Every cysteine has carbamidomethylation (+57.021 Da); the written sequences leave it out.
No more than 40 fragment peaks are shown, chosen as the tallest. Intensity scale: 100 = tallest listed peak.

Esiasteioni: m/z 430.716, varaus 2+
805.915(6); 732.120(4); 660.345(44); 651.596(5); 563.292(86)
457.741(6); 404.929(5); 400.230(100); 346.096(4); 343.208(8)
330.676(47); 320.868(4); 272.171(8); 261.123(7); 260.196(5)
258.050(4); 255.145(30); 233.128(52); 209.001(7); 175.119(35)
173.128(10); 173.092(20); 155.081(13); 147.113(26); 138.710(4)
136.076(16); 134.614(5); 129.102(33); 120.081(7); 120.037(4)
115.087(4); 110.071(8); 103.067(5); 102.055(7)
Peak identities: 102.06 = a1; 136.08 = imm(Y); 173.09 = a2; 175.12 = y1; 233.13 = PY-CO internal; 255.15 = y2-NH3; 261.12 = PY internal; 272.17 = y2; 330.68 = y6^2+; 343.21 = y3; 400.23 = y4; 563.29 = y5; 660.35 = y6
Sequence: EAPYGAPR (very high)
Modified residues: none | Calculated mass: 859.4188 Da | Share of listed intensity explained: 73% | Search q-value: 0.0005 | Organism: Homo sapiens | Observed mass: 859.417 Da | Order not shown by the fragments: E1-A2

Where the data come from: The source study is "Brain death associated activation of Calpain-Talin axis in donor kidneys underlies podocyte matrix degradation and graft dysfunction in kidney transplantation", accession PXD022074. Source organism: Homo sapiens. Sample conditions: run type: fraction series; material: kidney cortex biopsy, pooled; fraction: gel slice 05. The proteins were cleaved with trypsin. MS instrument: Q Exactive HF.